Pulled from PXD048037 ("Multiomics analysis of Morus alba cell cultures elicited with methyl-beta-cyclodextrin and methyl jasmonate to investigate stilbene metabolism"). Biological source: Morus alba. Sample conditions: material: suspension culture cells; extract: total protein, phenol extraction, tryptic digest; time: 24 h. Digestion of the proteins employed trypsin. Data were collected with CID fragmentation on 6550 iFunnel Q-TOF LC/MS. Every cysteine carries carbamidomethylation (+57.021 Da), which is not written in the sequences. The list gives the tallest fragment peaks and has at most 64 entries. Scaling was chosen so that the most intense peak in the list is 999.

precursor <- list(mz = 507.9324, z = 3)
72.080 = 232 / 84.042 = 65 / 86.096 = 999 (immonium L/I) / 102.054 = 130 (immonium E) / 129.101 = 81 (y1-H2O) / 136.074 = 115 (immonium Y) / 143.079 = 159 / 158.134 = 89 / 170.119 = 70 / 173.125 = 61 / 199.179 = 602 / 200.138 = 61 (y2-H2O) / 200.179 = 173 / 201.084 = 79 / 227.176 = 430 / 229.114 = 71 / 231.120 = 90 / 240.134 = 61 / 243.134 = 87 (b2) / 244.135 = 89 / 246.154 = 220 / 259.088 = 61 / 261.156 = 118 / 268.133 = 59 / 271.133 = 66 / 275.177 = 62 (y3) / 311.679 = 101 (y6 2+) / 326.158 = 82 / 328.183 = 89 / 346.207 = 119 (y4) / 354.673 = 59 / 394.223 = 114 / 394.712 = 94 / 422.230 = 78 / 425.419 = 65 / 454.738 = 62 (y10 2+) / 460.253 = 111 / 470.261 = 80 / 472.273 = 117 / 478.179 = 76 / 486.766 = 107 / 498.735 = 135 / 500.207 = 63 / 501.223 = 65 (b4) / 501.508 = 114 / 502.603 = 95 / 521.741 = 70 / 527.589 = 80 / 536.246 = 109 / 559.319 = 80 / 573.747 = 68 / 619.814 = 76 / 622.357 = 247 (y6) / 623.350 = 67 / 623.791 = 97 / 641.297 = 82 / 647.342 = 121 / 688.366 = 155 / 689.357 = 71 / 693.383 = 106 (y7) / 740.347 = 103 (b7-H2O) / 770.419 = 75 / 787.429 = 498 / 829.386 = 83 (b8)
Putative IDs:
#1 IEEELGSAAIYAGAK [99%]
Chemical formula: C67H108N16O24; Calculated monoisotopic mass: 1520.7722 Da; Precursor mass error: +2.1 ppm; Matched intensity: 29%; Bonds covered: 7 of 14; Protein match: phosphopyruvate hydratase (L484_001983, W9R689); Position in protein: 397-411; Precursor neutral mass: 1520.775 Da; Stretches of unproven order: I1-E2, G6-A8, I10-Y11, G13-K15